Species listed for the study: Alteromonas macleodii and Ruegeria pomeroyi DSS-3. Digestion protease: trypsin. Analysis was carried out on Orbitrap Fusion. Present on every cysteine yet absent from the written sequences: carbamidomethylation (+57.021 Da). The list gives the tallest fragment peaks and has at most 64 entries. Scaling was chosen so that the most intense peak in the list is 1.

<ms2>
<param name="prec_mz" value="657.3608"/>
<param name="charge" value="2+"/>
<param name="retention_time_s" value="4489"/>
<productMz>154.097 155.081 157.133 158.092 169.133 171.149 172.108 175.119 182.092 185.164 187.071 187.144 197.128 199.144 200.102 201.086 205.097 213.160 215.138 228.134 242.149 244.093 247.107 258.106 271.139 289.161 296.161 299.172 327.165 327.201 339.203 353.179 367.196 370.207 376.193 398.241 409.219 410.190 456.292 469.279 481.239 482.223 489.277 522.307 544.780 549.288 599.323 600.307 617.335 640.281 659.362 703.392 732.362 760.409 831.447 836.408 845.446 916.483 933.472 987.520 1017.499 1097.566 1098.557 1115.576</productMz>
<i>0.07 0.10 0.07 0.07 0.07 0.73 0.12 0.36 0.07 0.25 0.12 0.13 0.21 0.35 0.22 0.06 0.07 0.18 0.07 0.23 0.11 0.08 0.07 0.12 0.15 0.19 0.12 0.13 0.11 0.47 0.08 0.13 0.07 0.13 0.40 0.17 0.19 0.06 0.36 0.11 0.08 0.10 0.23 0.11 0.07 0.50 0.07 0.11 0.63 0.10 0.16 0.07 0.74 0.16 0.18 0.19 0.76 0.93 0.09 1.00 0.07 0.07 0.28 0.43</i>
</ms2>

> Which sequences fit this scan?
VVQAALDQLSGGR, confident, 99%

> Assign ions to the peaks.
| m/z | ion |
|---|---|
| 175.119 | y1 |
| 289.161 | y3 |
| 376.193 | y4 |
| 489.277 | y5 |
| 617.335 | y6 |
| 732.362 | y7 |
| 845.446 | y8 |
| 916.483 | y9 |
| 987.520 | y10 |
| 1115.576 | y11 |
| 199.144 | b2 |
| 327.201 | b3 |
| 398.241 | b4 |
| 469.279 | b5 |
| 158.092 | y1-NH3 |
| 599.323 | y6-H2O |
| 600.307 | y6-NH3 |
| 1097.566 | y11-H2O |
| 1098.557 | y11-NH3 |
| 549.288 | y11-H2O 2+ |
| 171.149 | a2 |
| 172.108 | internal QA-CO |
| 200.102 | internal QA |
| 228.134 | internal VQ |
| 242.149 | internal QL |
| 244.093 | internal DQ |
| 271.139 | internal QAA |
| 299.172 | internal VQA |
| 370.207 | internal VQAA |

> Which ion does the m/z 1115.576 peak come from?
m/z 1115.576 is due to y11, that is, the last 11 residues (QAALDQLSGGR), charge 1+.